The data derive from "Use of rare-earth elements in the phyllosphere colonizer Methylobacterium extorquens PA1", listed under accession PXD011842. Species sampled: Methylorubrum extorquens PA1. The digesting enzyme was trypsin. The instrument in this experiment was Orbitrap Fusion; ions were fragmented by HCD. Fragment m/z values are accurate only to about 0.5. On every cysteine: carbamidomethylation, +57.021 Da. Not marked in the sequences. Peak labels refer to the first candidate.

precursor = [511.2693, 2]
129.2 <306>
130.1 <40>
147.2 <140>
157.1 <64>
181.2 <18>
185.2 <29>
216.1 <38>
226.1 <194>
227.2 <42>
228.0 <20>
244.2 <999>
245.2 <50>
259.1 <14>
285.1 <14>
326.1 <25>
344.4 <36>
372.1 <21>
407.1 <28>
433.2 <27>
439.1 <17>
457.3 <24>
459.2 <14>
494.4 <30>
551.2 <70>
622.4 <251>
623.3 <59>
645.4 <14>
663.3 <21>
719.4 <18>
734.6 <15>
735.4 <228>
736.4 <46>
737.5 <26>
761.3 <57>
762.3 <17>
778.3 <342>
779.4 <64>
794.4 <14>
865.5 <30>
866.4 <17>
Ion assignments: 244.2 y2, 778.3 b7, 129.2 a1, 226.1 y2-H2O, 147.2 y1, 157.1 b1, 779.4 b7+i, 761.3 b7-NH3, 865.5 y8, 433.2 y8^2, 372.1 b4, 663.3 b6, 719.4 y6-H2O, 866.4 y8+i, 762.3 b7-NH3+i, 645.4 b6-H2O
Candidate: (+43.01)-IAGSKYDPK (90%)
Chemical formula: C45H72N12O15 | Bond coverage: 5 of 8 | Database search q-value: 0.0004 | Neutral mass: 1020.524 Da | Order not fixed by the main ion series: A2-S4, K5-Y6